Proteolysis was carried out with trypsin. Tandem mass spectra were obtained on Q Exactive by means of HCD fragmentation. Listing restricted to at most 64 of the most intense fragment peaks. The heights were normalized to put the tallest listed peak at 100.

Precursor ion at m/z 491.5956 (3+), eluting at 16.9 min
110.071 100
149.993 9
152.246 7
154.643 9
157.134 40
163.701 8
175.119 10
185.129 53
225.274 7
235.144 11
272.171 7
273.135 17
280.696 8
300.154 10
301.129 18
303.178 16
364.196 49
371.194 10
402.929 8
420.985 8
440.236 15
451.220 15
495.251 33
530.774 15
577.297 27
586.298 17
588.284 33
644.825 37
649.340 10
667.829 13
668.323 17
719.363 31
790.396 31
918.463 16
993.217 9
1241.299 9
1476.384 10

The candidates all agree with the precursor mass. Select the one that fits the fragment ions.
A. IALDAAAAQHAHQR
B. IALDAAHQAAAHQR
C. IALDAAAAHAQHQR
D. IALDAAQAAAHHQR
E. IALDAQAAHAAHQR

Best fit: D
Matched b and y ions stand at 9 for A, 9 for B, 9 for C, 12 for D and 10 for E.

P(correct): 99%
Fragment assignments: 175.119 -> y1, 303.178 -> y2, 440.236 -> y3, 577.297 -> y4, 719.363 -> y6, 790.396 -> y7, 918.463 -> y8, 495.251 -> y9++, 530.774 -> y10++, 588.284 -> y11++, 644.825 -> y12++, 185.129 -> b2, 451.220 -> y8-NH3++, 157.134 -> a2, 300.154 -> ALD internal, 371.194 -> ALDA internal, 110.071 -> H immonium